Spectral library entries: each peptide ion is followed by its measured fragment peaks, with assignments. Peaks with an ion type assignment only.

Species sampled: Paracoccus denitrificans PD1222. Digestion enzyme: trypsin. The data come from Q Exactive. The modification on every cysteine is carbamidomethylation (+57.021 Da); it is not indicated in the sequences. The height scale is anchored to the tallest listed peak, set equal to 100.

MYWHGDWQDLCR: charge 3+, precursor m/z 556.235
133.043 9 immonium C(cam)
136.076 38 immonium Y
159.092 82 immonium W
175.119 40 y1
195.089 17 int. HG
201.124 14 int. DL-CO
229.118 7 int. DL
267.116 75 a2
295.112 8 b2
296.153 6 int. WH-CO
310.114 18 int. HGD
318.124 15 y2-NH3
324.146 31 int. WH
335.150 30 y2
448.235 68 y3
487.209 15 int. YWH
496.194 14 int. WHGD
563.262 100 y4
585.246 13 y9-NH3²⁺
593.757 36 y9²⁺
674.295 29 y5-NH3
678.288 12 y10-NH3²⁺
691.323 23 y5
759.820 4 y11-NH3²⁺
768.330 8 y11²⁺
790.298 16 b6
877.394 20 y6
976.388 7 b7
992.430 10 y7
1032.430 11 y8-NH3
1049.450 44 y8
1186.509 9 y9
Reliability: 0.99

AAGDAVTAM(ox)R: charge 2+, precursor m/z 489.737
72.082 17 immonium V
115.087 100 a2
143.082 100 b2
175.119 53 y1
244.093 32 int. AGD
315.131 16 b4
386.162 10 b5
430.241 42 y4-CH4SO
494.239 47 y4
529.308 14 y5-CH4SO
593.304 13 y5
772.390 31 y8-CH4SO
Reliability: 0.99

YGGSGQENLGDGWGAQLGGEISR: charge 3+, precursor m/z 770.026
159.092 33 immonium W
175.119 11 y1
230.078 4 int. GDG
257.125 6 int. GAQ
262.150 10 y2
375.239 4 y3
561.299 13 y5
618.321 100 y6
731.407 39 y7
793.314 4 b8
842.440 6 y8-NH3
859.467 16 y8
889.381 4 b9-NH3
906.399 12 b9
930.492 4 y9
987.521 29 y10
1078.448 4 b11
1135.466 6 b12
Reliability: 0.99